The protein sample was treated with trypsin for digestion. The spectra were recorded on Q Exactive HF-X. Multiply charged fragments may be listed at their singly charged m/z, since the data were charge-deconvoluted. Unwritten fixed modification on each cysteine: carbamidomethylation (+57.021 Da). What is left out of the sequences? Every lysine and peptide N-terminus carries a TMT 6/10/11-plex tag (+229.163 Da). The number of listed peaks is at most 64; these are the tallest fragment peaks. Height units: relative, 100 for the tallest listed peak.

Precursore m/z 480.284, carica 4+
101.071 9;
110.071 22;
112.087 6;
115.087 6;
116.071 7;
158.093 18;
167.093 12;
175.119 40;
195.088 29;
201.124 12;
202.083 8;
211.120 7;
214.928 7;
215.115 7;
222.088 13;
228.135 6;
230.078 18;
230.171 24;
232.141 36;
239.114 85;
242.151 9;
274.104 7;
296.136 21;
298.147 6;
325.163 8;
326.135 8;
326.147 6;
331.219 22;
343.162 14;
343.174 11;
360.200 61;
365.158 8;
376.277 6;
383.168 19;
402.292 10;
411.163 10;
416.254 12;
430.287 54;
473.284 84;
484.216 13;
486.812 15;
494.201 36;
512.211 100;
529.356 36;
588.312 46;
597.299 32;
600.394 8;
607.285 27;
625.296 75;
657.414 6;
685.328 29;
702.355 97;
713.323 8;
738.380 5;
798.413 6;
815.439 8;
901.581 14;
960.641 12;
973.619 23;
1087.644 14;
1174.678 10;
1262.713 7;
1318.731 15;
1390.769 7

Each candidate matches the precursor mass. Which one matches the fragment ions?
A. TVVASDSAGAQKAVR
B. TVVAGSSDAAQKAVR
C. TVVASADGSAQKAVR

Selected: B, TVVAGSSDAAQKAVR. For the b and y ions, the match counts are 7 for A, 11 for B and 7 for C.

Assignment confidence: firm
Fragment annotation: Q immonium 101.071 | R-NH3 immonium 112.087 | y1-NH3 158.093 | y1 175.119 | whole tag 230.171 | b1 331.219 | a2 402.292 | b2 430.287 | y7++ 486.812 | b3 529.356 | b4 600.394 | b5 657.414 | y6 901.581 | y8 1087.644 | y9 1174.678 | y11 1318.731